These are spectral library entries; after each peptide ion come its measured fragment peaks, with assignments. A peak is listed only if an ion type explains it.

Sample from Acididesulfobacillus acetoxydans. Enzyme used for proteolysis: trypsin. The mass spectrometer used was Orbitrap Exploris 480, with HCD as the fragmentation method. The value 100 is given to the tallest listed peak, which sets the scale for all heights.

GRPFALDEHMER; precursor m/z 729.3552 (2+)
	1244.581:100.0 (y10)
	757.404:67.7 (b7)
	701.306:63.9 (y5)
	197.104:55.8 (b2-NH3)
	175.120:53.8 (y1)
	720.843:52.5 (prec-NH3(2+))
	214.131:51.8 (b2)
	622.793:35.7 (y10(2+))
	886.450:30.4 (b8)
	572.259:30.2 (y4)
	720.356:21.8 (prec-H2O(2+))
	1283.593:19.5 (b11)
	512.261:18.2 (b9(2+))
	104.053:17.7 (immonium M)
	1000.457:15.1 (y8)
	929.426:13.7 (y7)
	816.337:12.4 (y6)
	110.072:11.7 (immonium H)
	642.294:8.9 (b11(2+))
	1023.503:7.5 (b9)
	1227.553:7.1 (y10-NH3)
	858.454:6.5 (a8)
	1147.534:6.3 (y9)
Posterior probability: 0.99

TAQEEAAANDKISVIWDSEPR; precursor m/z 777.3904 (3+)
	789.361:100.0 (y6)
	1088.552:73.1 (y9)
	101.072:65.1 (immonium Q)
	185.166:59.8 (VI-CO internal)
	1015.501:53.3 (y18(2+))
	145.098:53.3 (a2)
	1001.513:52.7 (y8)
	902.449:49.7 (y7)
	272.173:49.3 (y2)
	488.250:46.2 (y4)
	950.981:44.5 (y17(2+))
	603.277:42.0 (y5)
	201.125:39.6 (IS internal)
	886.456:35.7 (y16(2+))
	173.094:30.5 (b2)
	1079.529:27.3 (y19(2+))
	851.434:26.2 (y15(2+)+i)
	213.162:25.5 (VI internal)
	1071.013:23.5 (y19-NH3(2+))
	175.121:22.6 (y1)
	850.934:20.7 (y15(2+))
	942.458:16.5 (y17-NH3(2+))
	941.978:15.0 (y17-H2O(2+))
	301.155:14.9 (b3)
	258.109:14.7 (QE internal)
Posterior probability: 0.90

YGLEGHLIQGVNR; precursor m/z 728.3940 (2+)
	686.398:100.0 (y6)
	799.481:87.0 (y7)
	993.563:78.6 (y9)
	573.313:57.7 (y5)
	719.883:51.4 (prec-NH3(2+))
	770.386:44.5 (b7)
	646.861:41.9 (y12(2+))
	1122.604:40.7 (y10)
	936.546:39.1 (y8)
	657.303:36.8 (b6)
	719.391:36.6 (prec-H2O(2+))
	445.255:32.3 (y4)
	618.351:32.0 (y11(2+))
	629.307:29.9 (a6)
	468.775:27.8 (y8(2+))
	497.286:27.1 (y9(2+))
	561.811:26.2 (y10(2+))
	221.094:22.3 (b2)
	742.391:20.9 (a7)
	883.473:19.8 (b8)
	110.072:19.4 (immonium H)
	175.120:18.6 (y1)
	289.162:16.0 (y2)
	334.177:13.7 (b3)
	136.077:13.2 (immonium Y)
	1011.533:11.4 (b9)
	195.088:9.8 (GH internal)
	552.803:8.9 (y10-H2O(2+))
	556.288:8.9 (y5-NH3)
	308.172:7.2 (GHL internal)
	324.132:6.7 (EGH internal)
	171.114:6.4 (GL internal)
	300.157:6.0 (GLE internal)
	639.285:5.7 (b6-H2O)
	1292.702:5.1 (y12)
	1167.625:5.1 (b11)
	1235.687:4.9 (y11)
	251.153:4.9 (HL internal)
	272.135:4.4 (y2-NH3)
	1068.550:4.4 (b10)
Posterior probability: 0.99